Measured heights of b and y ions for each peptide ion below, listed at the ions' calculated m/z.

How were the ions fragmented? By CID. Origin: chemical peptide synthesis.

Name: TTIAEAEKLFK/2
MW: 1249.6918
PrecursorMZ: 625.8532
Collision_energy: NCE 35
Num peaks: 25
203.103 6 b2
294.181 13 y2
316.187 5 b3
368.224 1 y6²⁺
387.224 5 b4
407.265 13 y3
422.724 1 b8²⁺
432.745 5 y7²⁺
468.263 19 y8²⁺
479.266 1 b9²⁺
516.266 6 b5
524.805 100 y9²⁺
535.360 22 y4
575.329 21 y10²⁺
587.304 3 b6
664.403 17 y5
716.346 5 b7
735.440 46 y6
844.441 5 b8
864.483 55 y7
935.520 85 y8
957.525 17 b9
1048.604 30 y9
1104.594 16 b10
1149.651 1 y10

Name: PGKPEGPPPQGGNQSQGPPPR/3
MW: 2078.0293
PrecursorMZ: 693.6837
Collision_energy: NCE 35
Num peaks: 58
233.642 4 y4²⁺
255.140 1 b5²⁺
262.153 1 y5²⁺
272.172 11 y2
283.176 23 b3
326.182 2 y6²⁺
332.177 2 b7²⁺
369.224 15 y3
380.703 20 b8²⁺
429.229 5 b9²⁺
433.728 2 y8²⁺
466.277 53 y4
493.259 19 b10²⁺
509.272 26 b5
519.260 5 y10²⁺
521.769 12 b11²⁺
523.299 100 y5
547.771 8 y11²⁺
550.280 8 b12²⁺
566.293 25 b6
607.302 23 b13²⁺
611.800 29 y12²⁺
651.357 72 y6
660.326 48 y13²⁺
663.346 53 b7
671.331 76 b14²⁺
708.853 58 y14²⁺
714.847 14 b15²⁺
738.389 76 y7
757.379 47 y15²⁺
760.399 21 b8
778.876 36 b16²⁺
785.890 66 y16²⁺
807.387 20 b17²⁺
850.411 6 y17²⁺
855.913 10 b18²⁺
857.452 3 b9
866.448 27 y8
898.937 52 y18²⁺
904.440 6 b19²⁺
962.985 8 y19²⁺
980.491 12 y9
985.510 20 b10
991.496 24 y20²⁺
1037.512 13 y10
1042.532 14 b11
1094.534 40 y11
1099.553 7 b12
1213.596 6 b13
1222.592 7 y12
1319.645 11 y13
1341.655 3 b14
1416.698 3 y14
1428.687 1 b15
1513.751 1 y15
1556.745 1 b16
1570.772 1 y16
1613.767 1 b17

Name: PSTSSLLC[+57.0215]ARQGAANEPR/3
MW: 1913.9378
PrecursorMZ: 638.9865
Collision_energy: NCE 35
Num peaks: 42
185.092 1 b2
201.111 1 y3²⁺
258.132 2 y4²⁺
272.172 24 y2
286.140 2 b3
329.169 1 y6²⁺
373.172 2 b4
401.214 1 y3
460.204 2 b5
499.760 8 y9²⁺
515.257 4 y4
535.279 9 y10²⁺
537.274 12 b10²⁺
573.288 6 b6
586.294 6 y5
601.303 6 b11²⁺
615.294 37 y11²⁺
629.814 12 b12²⁺
657.331 2 y6
665.333 2 b13²⁺
671.836 26 y12²⁺
686.372 4 b7
700.851 2 b14²⁺
714.353 4 y7
728.378 27 y13²⁺
757.873 2 b15²⁺
771.894 36 y14²⁺
815.410 47 y15²⁺
822.394 27 b16²⁺
842.411 5 y8
846.403 1 b8
865.934 100 y16²⁺
870.920 5 b17²⁺
909.450 62 y17²⁺
917.440 1 b9
998.513 1 y9
1069.550 1 y10
1073.541 1 b10
1201.599 1 b11
1329.658 1 b13
1342.664 1 y12
1400.695 1 b14

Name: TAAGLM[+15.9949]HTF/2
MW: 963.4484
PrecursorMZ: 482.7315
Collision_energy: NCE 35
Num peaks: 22
166.086 5 y1
173.092 37 b2
244.129 15 b3
267.134 3 y2
276.118 1 y4²⁺
301.151 4 b4
332.660 2 y5²⁺
349.668 1 b7²⁺
361.171 2 y6²⁺
396.689 88 y7²⁺
400.192 19 b8²⁺
404.193 9 y3
414.235 13 b5
432.208 10 y8²⁺
551.228 32 y4
561.270 2 b6
664.312 11 y5
698.329 5 b7
721.334 49 y6
792.371 100 y7
799.377 7 b8
863.408 2 y8

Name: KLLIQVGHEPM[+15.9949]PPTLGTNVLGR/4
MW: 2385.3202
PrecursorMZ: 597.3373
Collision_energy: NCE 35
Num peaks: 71
173.116 1 y3²⁺
175.119 3 y1
178.139 1 b3²⁺
222.650 1 y4²⁺
232.140 10 y2
242.186 1 b2
279.672 2 y5²⁺
297.192 1 b8³⁺
298.710 1 b5²⁺
330.195 3 y6²⁺
340.206 1 b9³⁺
345.224 50 y3
348.244 1 b6²⁺
355.270 3 b3
358.706 2 y7²⁺
372.557 3 b10³⁺
376.755 2 b7²⁺
415.248 5 y8²⁺
421.569 7 b11³⁺
444.293 15 y4
445.285 8 b8²⁺
465.772 1 y9²⁺
468.354 7 b4
486.271 4 b13³⁺
509.806 10 b9²⁺
514.298 17 y10²⁺
519.953 9 b14³⁺
545.615 12 y15³⁺
557.648 10 b15³⁺
558.332 31 b10²⁺
558.336 31 y5
562.825 17 y11²⁺
564.623 11 y16³⁺
576.655 22 b16³⁺
610.338 7 b17³⁺
631.850 29 b11²⁺
636.342 8 y12²⁺
648.352 22 b18³⁺
659.383 12 y6
680.376 7 b12²⁺
681.375 100 b19³⁺
695.481 7 b6
715.721 4 y20³⁺
716.405 25 y7
719.070 27 b20³⁺
728.903 7 b13²⁺
738.077 7 b21³⁺
749.390 4 y14²⁺
752.503 12 b7
753.416 10 y21³⁺
779.427 35 b14²⁺
829.489 7 y8
835.969 37 b15²⁺
846.430 2 y16²⁺
864.479 15 b16²⁺
889.562 2 b8
895.965 2 y17²⁺
915.003 8 b17²⁺
930.537 1 y9
972.025 14 b18²⁺
1016.536 1 y19²⁺
1018.604 3 b9
1021.559 4 b19²⁺
1027.589 1 y10
1073.078 1 y20²⁺
1106.612 1 b21²⁺
1115.657 1 b10
1124.642 1 y11
1129.620 1 y21²⁺
1262.693 1 b11
1359.745 1 b12

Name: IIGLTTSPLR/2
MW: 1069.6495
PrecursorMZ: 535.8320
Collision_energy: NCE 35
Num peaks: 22
175.119 1 y1
227.175 21 b2
284.197 15 b3
287.171 1 y5²⁺
288.203 1 y2
337.695 1 y6²⁺
385.256 12 y3
394.237 1 y7²⁺
397.281 18 b4
422.748 1 y8²⁺
472.288 16 y4
479.290 5 y9²⁺
498.329 10 b5
573.336 27 y5
599.376 5 b6
674.383 62 y6
686.408 3 b7
783.461 1 b8
787.467 5 y7
844.489 100 y8
896.545 1 b9
957.573 2 y9

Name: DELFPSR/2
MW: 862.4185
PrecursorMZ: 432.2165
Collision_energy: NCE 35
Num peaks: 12
175.119 7 y1
245.077 55 b2
262.151 2 y2
310.182 5 y5²⁺
358.161 52 b3
359.204 86 y3
505.229 45 b4
506.272 100 y4
602.282 5 b5
619.356 76 y5
689.314 1 b6
748.399 1 y6

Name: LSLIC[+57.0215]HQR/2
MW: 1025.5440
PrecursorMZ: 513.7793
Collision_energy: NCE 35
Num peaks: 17
175.119 9 y1
201.123 6 b2
300.637 7 y4²⁺
303.178 23 y2
314.207 15 b3
357.179 16 y5²⁺
413.721 89 y6²⁺
427.292 7 b4
440.236 27 y3
457.237 68 y7²⁺
587.322 2 b5
600.267 100 y4
713.351 49 y5
724.381 14 b6
826.435 18 y6
852.440 8 b7
913.467 4 y7

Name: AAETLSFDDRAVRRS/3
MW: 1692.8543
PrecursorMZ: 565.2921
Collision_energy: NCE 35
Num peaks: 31
209.630 1 y3²⁺
259.164 1 y4²⁺
262.151 3 y2
272.124 9 b3
294.682 6 y5²⁺
372.733 96 y6²⁺
373.172 96 b4
418.252 1 y3
430.246 63 y7²⁺
486.256 11 b5
487.760 8 y8²⁺
517.320 2 y4
553.759 58 b10²⁺
573.288 4 b6
588.358 1 y5
589.278 2 b11²⁺
604.810 61 y10²⁺
661.352 53 y11²⁺
711.876 88 y12²⁺
716.863 6 b13²⁺
720.356 2 b7
744.459 2 y6
776.397 100 y13²⁺
794.913 8 b14²⁺
811.916 27 y14²⁺
835.383 6 b8
859.486 2 y7
950.410 12 b9
1106.511 1 b10
1177.548 1 b11
1276.617 1 b12

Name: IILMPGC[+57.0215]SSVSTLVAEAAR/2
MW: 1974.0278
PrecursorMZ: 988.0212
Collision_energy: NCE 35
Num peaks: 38
317.193 2 y3
340.259 10 b3
446.236 2 y4
459.256 1 y9²⁺
471.300 7 b4
517.273 8 y5
552.306 1 y11²⁺
568.353 1 b5
616.341 5 y6
625.374 1 b6
704.348 1 y14²⁺
729.425 3 y7
752.875 100 y15²⁺
785.405 3 b7
818.395 50 y16²⁺
830.473 4 y8
872.437 2 b8
874.937 13 y17²⁺
917.505 17 y9
931.479 1 y18²⁺
959.469 3 b9
1016.573 4 y10
1058.537 4 b10
1103.605 6 y11
1145.569 1 b11
1190.638 8 y12
1246.617 1 b12
1350.668 2 y13
1359.701 2 b13
1407.690 4 y14
1458.770 3 b14
1504.742 74 y15
1529.807 1 b15
1635.783 3 y16
1658.849 1 b16
1729.886 1 b17
1748.867 1 y17
1800.923 1 b18